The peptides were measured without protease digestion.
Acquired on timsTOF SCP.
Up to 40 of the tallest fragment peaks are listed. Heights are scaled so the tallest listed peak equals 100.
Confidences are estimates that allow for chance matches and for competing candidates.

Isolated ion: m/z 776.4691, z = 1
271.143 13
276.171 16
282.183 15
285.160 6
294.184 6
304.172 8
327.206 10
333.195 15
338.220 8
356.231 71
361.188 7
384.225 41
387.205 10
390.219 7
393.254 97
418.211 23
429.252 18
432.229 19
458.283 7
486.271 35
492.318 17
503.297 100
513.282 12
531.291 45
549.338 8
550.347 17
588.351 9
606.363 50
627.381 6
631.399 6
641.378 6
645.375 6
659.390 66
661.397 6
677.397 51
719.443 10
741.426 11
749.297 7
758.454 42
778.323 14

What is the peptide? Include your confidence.
GLGGVFKV
Confidence in the match: 0.99
Next best: n/a

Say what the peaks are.
  276.171 int FK
  285.160 b4
  327.206 int LGGV
  356.231 a5
  361.188 int GGVF
  384.225 b5
  393.254 y3
  492.318 y4
  503.297 a6
  513.282 b6-H2O
  531.291 b6
  549.338 y5
  606.363 y6
  631.399 a7
  641.378 b7-H2O
  659.390 b7
  719.443 y7
  758.454 parent-H2O

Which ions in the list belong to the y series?
y3, y4, y5, y6 and y7.

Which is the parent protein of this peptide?
3'-5' RNA helicase YTHDC2 (YTHDC2, Q9H6S0), residues 1364 to 1371.

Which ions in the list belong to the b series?
b4, b5, b6 and b7.